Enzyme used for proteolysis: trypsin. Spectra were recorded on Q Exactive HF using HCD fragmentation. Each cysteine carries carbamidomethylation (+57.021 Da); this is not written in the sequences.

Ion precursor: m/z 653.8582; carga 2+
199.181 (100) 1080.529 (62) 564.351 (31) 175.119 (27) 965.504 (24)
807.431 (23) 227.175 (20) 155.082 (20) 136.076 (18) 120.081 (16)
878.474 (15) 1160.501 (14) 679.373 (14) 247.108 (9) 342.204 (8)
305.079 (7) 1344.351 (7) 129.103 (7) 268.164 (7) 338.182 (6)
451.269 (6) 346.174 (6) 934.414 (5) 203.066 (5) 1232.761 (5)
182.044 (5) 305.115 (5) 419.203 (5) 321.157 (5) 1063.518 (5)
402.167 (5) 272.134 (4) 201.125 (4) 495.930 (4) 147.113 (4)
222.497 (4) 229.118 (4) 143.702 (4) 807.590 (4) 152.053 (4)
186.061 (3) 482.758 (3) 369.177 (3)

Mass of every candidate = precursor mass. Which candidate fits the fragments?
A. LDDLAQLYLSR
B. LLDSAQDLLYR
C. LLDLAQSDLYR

B, that is, LLDSAQDLLYR.

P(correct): 0.99
Explained peaks: 136.076 [imm. Y]; 175.119 [y(1)]; 199.181 [a(2)]; 201.125 [LD-CO internal]; 203.066 [DS internal]; 227.175 [b(2)]; 229.118 [LD internal]; 321.157 [y(2)-NH3]; 338.182 [y(2)]; 342.204 [b(3)]; 451.269 [y(3)]; 564.351 [y(4)]; 679.373 [y(5)]; 807.431 [y(6)]; 878.474 [y(7)]; 965.504 [y(8)]; 1063.518 [y(9)-NH3]; 1080.529 [y(9)]